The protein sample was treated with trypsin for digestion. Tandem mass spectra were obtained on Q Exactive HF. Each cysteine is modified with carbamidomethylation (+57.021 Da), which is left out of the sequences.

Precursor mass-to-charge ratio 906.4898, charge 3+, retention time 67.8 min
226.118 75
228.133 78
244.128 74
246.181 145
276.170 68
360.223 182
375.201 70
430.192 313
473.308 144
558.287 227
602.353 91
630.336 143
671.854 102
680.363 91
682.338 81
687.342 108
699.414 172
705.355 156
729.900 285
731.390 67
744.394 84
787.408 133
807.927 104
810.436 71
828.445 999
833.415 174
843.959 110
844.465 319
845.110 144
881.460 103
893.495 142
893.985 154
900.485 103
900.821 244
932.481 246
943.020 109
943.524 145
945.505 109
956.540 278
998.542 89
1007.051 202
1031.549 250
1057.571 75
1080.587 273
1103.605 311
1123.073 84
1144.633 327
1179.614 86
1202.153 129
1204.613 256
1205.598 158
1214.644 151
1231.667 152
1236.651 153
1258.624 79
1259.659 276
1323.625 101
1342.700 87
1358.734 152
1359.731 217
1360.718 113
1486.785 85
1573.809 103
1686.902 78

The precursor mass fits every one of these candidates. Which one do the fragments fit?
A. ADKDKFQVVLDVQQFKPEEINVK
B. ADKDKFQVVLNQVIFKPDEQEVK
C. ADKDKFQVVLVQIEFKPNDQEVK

Best fit: A
Totals of matched b and y ions: 38 for A, 18 for B and 18 for C.

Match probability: 0.99
Fragment assignments:
- 828.45: y7
- 1144.63: b10
- 844.47: y21+++
- 430.19: b4
- 1103.61: y9
- 729.90: y12++
- 956.54: y8
- 1259.66: b11
- 1080.59: y18++
- 1031.55: b9
- 932.48: b8
- 900.82: precursor-NH3+++
- 558.29: b5
- 1359.73: y11
- 1007.05: y17++
- 360.22: y3
- 833.42: b7
- 705.36: b6
- 1236.65: b21++
- 1231.67: y10
- 1358.73: b12
- 1214.64: y10-NH3
- 246.18: y2
- 943.52: y16++ M+1
- 473.31: y4
- 630.34: b11++
- 893.50: y15++
- 787.41: y13++
- 1202.15: y20++
- 843.96: y14++
- 945.51: b16++
- 943.02: y16++
- 687.34: b6-H2O
- 807.93: b14++
- 900.49: precursor-H2O+++
- 1573.81: y13
- 881.46: b15++
- 671.85: y11-NH3++
- 680.36: y11++
- 602.35: y5
- 998.54: y17-NH3++
- 1342.70: y11-NH3
- 1179.61: b20++
- 1486.79: b13
- 1123.07: b19++
- 682.34: internal-PEEINV
- 1686.90: y14
- 228.13: internal-QV
- 244.13: internal-DK
- 810.44: y7-H2O
- 375.20: internal-FQV
- 276.17: internal-KF
- 731.39: y6